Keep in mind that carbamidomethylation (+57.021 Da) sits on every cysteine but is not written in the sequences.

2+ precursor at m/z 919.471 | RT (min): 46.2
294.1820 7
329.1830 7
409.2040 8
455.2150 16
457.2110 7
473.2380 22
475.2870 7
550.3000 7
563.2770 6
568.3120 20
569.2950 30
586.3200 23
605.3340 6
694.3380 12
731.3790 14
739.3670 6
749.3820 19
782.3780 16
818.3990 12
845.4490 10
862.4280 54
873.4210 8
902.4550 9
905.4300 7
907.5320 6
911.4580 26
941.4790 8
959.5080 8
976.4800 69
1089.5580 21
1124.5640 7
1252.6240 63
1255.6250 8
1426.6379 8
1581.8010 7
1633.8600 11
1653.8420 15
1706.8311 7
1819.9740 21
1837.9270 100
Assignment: SVANTIYLNPAGDLDFK, 0.99
Modifications: none | Molecular formula: C83H128N20O27 | Calculated monoisotopic mass: 1836.9258 Da | Observed mass: 1836.927 Da | Termini: one end was not made by the enzyme
Matched peaks: y2 = 294.1820 | internal NTI = 329.1830 | y3 = 409.2040 | b5 = 473.2380 | b6-H2O = 568.3120 | b6-NH3 = 569.2950 | b6 = 586.3200 | y6 = 694.3380 | b7-H2O = 731.3790 | b7 = 749.3820 | y14-NH3(2+) = 782.3780 | b8-NH3 = 845.4490 | y8 = 862.4280 | y9 = 976.4800 | y10 = 1089.5580 | y11 = 1252.6240 | p = 1837.9270

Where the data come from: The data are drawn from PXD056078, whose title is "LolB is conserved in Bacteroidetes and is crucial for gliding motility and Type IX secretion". This one is from Flavobacterium johnsoniae. enzyme=trypsin. The spectra were recorded on timsTOF Pro.